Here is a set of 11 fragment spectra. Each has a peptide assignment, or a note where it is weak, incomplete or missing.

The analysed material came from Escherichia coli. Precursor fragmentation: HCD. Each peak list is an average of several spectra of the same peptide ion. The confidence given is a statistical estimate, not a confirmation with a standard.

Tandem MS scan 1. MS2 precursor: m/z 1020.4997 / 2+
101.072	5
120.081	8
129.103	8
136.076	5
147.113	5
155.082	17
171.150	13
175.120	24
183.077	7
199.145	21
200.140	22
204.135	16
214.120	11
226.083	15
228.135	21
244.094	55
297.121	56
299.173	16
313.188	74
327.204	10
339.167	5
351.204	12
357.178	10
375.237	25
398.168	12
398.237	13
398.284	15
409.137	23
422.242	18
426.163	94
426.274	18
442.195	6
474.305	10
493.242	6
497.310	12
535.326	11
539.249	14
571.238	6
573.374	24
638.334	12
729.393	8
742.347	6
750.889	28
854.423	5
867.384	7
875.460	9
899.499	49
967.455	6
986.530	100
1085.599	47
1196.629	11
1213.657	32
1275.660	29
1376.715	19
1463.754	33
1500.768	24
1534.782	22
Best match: Q[-17.0265]AN[+0.9840]ELPGAPSQEEAVIAFGK
Confidence: 0.90
Could also be: none
Fragment matches: 101.072 immonium Q; 120.081 immonium F; 129.103 y1-H2O; 147.113 y1; 155.082 a2; 183.077 b2; 204.135 y2; 351.204 y3; 409.137 b4-H2O; 422.242 y4; 535.326 y5; 638.334 y12(2+); 750.889 y15(2+); 1275.660 y12; 1500.768 y15

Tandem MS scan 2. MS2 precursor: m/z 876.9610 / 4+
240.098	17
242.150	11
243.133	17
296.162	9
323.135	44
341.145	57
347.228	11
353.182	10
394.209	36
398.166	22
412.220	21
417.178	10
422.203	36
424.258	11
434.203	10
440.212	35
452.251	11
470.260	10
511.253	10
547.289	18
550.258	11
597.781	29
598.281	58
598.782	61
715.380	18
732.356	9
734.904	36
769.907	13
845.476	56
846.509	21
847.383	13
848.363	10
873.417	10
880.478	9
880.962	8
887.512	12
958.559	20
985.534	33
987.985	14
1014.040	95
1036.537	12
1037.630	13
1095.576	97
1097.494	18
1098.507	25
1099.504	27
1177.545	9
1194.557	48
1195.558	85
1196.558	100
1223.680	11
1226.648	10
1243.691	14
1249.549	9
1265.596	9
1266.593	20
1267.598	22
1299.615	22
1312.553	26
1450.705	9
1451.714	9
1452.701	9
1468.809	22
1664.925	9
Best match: QAYALPAPPDLSGGAGTSSVPVPQGDILPVSNSTLK
Confidence: 0.60
Could also be: none
Fragment matches: 417.178 b4-NH3; 434.203 b4; 547.289 b5; 715.380 b7; 734.904 y14(2+); 845.476 y8; 958.559 y9; 1243.691 y12; 1468.809 y14; 1664.925 y16

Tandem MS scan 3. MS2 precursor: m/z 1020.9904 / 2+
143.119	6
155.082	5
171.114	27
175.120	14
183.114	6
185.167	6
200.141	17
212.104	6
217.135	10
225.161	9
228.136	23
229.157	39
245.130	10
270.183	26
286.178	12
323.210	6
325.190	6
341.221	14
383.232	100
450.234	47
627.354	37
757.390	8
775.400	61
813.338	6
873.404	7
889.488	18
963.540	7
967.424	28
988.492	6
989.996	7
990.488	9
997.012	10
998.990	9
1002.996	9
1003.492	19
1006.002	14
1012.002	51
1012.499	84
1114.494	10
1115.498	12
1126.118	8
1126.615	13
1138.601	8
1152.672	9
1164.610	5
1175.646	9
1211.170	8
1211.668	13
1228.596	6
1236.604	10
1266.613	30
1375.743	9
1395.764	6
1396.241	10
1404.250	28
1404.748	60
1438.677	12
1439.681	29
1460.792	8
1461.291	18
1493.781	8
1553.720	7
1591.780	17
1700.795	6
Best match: QVIFNPN[+0.9840]LFPYENMEGK
Confidence: 0.45
Could also be: QVIFN[+0.9840]PNLFPYENMEGK 0.40
These differ only in where the modification sits.
Fragment matches under the best match: 200.141 a2; 228.136 b2; 323.210 b3-H2O; 341.221 b3; 967.424 y8; 1012.002 precursor-H2O(2+); 1012.499 precursor-NH3(2+); 1114.494 y9; 1115.498 y9 M+1; 1439.681 y12; 1553.720 y13; 1700.795 y14

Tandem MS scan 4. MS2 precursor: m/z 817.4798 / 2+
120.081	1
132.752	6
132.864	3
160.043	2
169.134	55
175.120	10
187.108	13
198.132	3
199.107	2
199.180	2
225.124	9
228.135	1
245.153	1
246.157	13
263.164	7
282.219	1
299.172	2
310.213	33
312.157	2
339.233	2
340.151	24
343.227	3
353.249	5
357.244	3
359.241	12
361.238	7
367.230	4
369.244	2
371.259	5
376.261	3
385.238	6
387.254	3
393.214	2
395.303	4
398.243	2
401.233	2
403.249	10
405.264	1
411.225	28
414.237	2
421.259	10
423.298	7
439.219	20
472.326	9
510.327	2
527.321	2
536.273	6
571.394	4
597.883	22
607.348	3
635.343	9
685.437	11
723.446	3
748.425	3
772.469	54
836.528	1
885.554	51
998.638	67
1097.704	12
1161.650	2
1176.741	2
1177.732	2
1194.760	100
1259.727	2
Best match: Q[-17.0265]LDVPVLLSN[+0.9840]VLIAR
Confidence: 0.99
Could also be: none
Fragment matches: 175.120 y1; 225.124 b2; 246.157 y2; 312.157 a3; 340.151 b3; 359.241 y3; 411.225 a4; 439.219 b4; 472.326 y4; 536.273 b5; 571.394 y5; 607.348 a6; 635.343 b6; 748.425 b7; 1177.732 y11-H2O

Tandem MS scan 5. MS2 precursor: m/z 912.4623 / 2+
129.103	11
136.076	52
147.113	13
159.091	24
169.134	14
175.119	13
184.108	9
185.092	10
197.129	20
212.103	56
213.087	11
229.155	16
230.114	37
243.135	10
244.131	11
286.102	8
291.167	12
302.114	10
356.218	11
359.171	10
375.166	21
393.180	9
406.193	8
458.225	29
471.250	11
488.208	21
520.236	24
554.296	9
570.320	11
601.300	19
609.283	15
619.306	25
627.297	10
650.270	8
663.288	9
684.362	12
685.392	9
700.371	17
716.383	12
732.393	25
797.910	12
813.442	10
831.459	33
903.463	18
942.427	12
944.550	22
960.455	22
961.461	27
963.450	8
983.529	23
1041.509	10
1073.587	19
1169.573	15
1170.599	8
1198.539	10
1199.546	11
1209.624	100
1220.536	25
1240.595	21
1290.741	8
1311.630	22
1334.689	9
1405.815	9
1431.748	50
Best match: QTYPNFEIVIVNDGSK
Confidence: 0.99
Could also be: none
Fragment matches: 129.103 y1-H2O; 136.076 immonium Y; 147.113 y1; 212.103 b2-H2O; 213.087 b2-NH3; 230.114 b2; 243.135 int(EI); 291.167 y3; 359.171 int(PNF); 375.166 b3-H2O; 393.180 b3; 406.193 y4; 488.208 int(PNFE); 520.236 y5; 601.300 y6-H2O; 619.306 y6; 700.371 int(PNFEIV); 716.383 y13(2+); 732.393 y7; 797.910 y14(2+); 813.442 y8-H2O; 831.459 y8; 903.463 precursor-H2O(2+); 944.550 y9; 1073.587 y10; 1334.689 y12; 1431.748 y13

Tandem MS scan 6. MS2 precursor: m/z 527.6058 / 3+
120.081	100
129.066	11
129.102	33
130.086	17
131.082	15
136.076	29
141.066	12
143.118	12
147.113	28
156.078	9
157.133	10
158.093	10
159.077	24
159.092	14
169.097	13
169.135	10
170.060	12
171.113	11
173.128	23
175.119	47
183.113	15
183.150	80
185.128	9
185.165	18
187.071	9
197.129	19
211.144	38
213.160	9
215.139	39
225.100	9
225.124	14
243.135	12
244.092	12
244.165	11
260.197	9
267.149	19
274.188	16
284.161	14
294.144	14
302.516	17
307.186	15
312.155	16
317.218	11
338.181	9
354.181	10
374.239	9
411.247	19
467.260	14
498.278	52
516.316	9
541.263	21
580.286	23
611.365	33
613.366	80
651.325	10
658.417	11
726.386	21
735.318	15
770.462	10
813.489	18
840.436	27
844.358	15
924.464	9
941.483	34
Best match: PLSAGDVTNDLSHVR
Confidence: 0.99
Could also be: none
Fragment matches: 158.093 y1-NH3; 175.119 y1; 183.150 a2; 211.144 b2; 244.092 int(AGD); 274.188 y2; 338.181 int(LSH); 411.247 y3; 498.278 y4; 541.263 b6; 611.365 y5; 726.386 y6; 840.436 y7; 924.464 y8-NH3; 941.483 y8

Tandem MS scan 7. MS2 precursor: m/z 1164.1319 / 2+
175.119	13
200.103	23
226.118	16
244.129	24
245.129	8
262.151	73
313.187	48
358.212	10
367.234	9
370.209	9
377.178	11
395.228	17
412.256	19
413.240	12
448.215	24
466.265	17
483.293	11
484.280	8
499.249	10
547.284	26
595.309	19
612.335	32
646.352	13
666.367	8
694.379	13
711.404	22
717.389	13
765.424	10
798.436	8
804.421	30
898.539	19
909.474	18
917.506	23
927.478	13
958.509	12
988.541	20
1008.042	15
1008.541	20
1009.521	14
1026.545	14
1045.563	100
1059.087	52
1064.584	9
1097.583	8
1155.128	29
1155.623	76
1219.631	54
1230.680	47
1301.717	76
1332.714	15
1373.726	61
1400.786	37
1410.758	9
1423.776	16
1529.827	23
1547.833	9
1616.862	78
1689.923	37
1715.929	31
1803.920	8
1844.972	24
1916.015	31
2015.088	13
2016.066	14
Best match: QAIVAEVSEVAKGALSAVVADSRG
Confidence: 0.90
Could also be: none
Fragment matches: 200.103 b2; 313.187 b3; 395.228 b4-NH3; 412.256 b4; 413.240 int(IVAE); 466.265 b5-NH3; 483.293 b5; 595.309 b6-NH3; 612.335 b6; 694.379 b7-NH3; 711.404 b7; 765.424 y16(2+); 798.436 b8; 909.474 b9-H2O; 927.478 b9; 958.509 y20(2+); 1008.042 y21(2+); 1008.541 b10-H2O; 1009.521 b10-NH3; 1026.545 b10; 1045.563 y11; 1064.584 y22(2+); 1097.583 b11; 1155.128 precursor-H2O(2+); 1155.623 precursor-NH3(2+); 1230.680 y13; 1301.717 y14; 1400.786 y15; 1529.827 y16; 1616.862 y17; 1715.929 y18; 1844.972 y19; 1916.015 y20; 2015.088 y21; 2016.066 y21 M+1

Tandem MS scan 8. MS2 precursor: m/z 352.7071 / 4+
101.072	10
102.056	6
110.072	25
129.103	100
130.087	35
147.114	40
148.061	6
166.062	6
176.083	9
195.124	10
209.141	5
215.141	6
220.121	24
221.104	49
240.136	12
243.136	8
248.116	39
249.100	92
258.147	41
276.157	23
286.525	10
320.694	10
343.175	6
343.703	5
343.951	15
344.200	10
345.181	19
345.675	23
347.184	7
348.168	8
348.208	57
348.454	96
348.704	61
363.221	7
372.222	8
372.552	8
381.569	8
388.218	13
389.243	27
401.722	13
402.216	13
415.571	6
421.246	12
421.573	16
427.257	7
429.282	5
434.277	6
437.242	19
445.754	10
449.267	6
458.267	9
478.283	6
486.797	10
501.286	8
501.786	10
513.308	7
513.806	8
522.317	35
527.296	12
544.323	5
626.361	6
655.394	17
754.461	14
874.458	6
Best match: QHVADRLAKLEK
Confidence: 0.99
Could also be: none
Fragment matches: 101.072 a1; 102.056 immonium E; 110.072 immonium H; 129.103 y1-H2O; 130.087 y1-NH3; 147.114 y1; 195.124 y3(2+); 215.141 int(LE-CO); 243.136 int(LE); 248.116 b2-H2O; 249.100 b2-NH3; 258.147 y2-H2O; 276.157 y2; 286.525 y7(3+); 320.694 y11(4+); 343.175 int(ADR); 345.181 b6-H2O(2+); 345.675 b6-NH3(2+); 347.184 b3-H2O; 348.168 b3-NH3; 348.208 precursor-H2O(4+); 348.454 precursor-NH3(4+); 348.704 precursor-NH3(4+) M+1; 381.569 y10(3+); 389.243 y3; 401.722 b7-H2O(2+); 402.216 b7-NH3(2+); 427.257 y11(3+); 429.282 y7(2+); 437.242 b8-H2O(2+); 478.283 y8-NH3(2+); 486.797 y8(2+); 501.286 b9-H2O(2+); 501.786 b9-NH3(2+); 513.308 y9-H2O(2+); 513.806 y9-NH3(2+); 522.317 y9(2+); 874.458 b8-NH3

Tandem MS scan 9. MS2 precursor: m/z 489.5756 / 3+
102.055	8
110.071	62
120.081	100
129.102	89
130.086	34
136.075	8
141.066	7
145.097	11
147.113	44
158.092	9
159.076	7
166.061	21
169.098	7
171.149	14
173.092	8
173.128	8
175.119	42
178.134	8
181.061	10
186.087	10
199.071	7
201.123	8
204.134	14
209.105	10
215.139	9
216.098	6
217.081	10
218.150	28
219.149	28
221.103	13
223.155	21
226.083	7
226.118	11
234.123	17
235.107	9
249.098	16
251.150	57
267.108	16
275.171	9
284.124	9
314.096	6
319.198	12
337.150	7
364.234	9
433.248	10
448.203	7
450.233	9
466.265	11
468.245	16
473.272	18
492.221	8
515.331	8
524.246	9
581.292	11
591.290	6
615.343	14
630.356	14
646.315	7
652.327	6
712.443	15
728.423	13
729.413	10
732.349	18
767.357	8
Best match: QDKISQDADFTAK
Confidence: 0.99
Could also be: none
Fragment matches: 120.081 immonium F; 129.102 y1-H2O; 130.086 y1-NH3; 147.113 y1; 201.123 y2-NH3; 216.098 a2; 218.150 y2; 226.083 b2-H2O; 319.198 y3; 466.265 y4; 468.245 b4-NH3; 492.221 b9-H2O(2+); 581.292 y5; 652.327 y6; 767.357 y7

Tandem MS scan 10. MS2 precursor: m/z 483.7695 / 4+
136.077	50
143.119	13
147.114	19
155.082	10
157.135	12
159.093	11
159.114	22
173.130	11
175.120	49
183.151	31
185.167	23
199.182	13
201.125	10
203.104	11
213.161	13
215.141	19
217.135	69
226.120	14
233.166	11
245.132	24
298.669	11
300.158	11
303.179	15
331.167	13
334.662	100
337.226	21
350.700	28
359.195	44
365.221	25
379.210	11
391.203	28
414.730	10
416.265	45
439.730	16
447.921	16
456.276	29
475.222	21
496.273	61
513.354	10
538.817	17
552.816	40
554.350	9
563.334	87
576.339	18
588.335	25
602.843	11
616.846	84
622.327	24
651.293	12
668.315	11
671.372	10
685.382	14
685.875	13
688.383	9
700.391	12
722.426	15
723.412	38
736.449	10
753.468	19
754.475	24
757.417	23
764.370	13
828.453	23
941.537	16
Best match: Q[-17.0265]RREDIPLLAGHFLQR
Confidence: 0.99
Could also be: none
Fragment matches: 175.120 y1; 303.179 y2; 334.662 b5(2+); 350.700 y5(2+); 379.210 y6(2+); 391.203 b6(2+); 414.730 y7(2+); 416.265 y3; 439.730 b7(2+); 496.273 b8(2+); 552.816 b9(2+); 563.334 y4; 576.339 y10(2+); 588.335 b10(2+); 616.846 b11(2+); 651.293 b5-NH3; 668.315 b5; 685.382 b12(2+); 685.875 b12(2+) M+1; 700.391 y5; 757.417 y6; 764.370 b6-NH3; 828.453 y7; 941.537 y8

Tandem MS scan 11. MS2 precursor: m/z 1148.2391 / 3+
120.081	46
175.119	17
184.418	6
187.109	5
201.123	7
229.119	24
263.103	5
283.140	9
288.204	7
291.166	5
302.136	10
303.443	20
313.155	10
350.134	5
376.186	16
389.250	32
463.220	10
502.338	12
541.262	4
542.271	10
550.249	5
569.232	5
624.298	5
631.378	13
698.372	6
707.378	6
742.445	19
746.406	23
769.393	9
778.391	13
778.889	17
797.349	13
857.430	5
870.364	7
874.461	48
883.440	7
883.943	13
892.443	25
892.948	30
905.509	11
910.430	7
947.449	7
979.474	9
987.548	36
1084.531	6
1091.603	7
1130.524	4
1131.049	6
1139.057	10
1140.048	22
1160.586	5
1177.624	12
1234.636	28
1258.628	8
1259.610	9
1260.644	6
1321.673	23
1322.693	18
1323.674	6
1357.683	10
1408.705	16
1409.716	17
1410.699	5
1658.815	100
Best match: QEQHPGGVTTGFPQAKIDFSSGWLQDEITLR
Confidence: 0.90
Could also be: none
Fragment matches: 120.081 immonium F; 175.119 y1; 288.204 y2; 350.134 int(DFS); 376.186 int(IDF); 389.250 y3; 463.220 int(IDFS); 502.338 y4; 631.378 y5; 746.406 y6; 857.430 y7-NH3; 874.461 y7; 987.548 y8